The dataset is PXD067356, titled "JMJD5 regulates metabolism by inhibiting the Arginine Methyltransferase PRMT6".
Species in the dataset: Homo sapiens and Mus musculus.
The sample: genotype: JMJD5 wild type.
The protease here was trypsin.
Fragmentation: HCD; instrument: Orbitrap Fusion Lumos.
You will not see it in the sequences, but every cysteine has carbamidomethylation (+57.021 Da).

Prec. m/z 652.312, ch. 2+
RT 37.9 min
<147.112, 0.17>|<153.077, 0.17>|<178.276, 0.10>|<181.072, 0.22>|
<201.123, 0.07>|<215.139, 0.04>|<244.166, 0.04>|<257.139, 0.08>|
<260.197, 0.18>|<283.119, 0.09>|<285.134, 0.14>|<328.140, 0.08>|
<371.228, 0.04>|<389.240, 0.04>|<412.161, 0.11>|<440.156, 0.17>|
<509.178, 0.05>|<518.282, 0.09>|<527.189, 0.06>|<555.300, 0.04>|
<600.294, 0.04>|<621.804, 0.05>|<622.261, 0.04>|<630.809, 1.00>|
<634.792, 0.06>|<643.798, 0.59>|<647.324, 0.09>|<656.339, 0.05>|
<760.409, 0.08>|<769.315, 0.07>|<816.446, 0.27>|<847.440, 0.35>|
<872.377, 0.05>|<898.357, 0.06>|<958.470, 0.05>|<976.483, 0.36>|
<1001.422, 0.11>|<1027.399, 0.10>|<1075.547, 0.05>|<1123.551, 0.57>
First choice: (carb)-HFESLEEELK
Confidence: 90%
Modified residues: carbamylation on the N-terminus; Chemical formula: C57H86N14O21; Calculated monoisotopic mass: 1302.6092 Da; Matched intensity: 52%; Measured neutral mass: 1302.609 Da; Residues the ladder does not order: none
Fragment annotation:
147.112	y1
260.197	y2
389.240	y3
518.282	y4
647.324	y5
760.409	y6
847.440	y7
976.483	y8
1123.551	y9
181.072	b1
328.140	b2
371.228	y3-H2O
958.470	y8-H2O
153.077	a1
643.798	p-NH3²⁺
201.123	int SL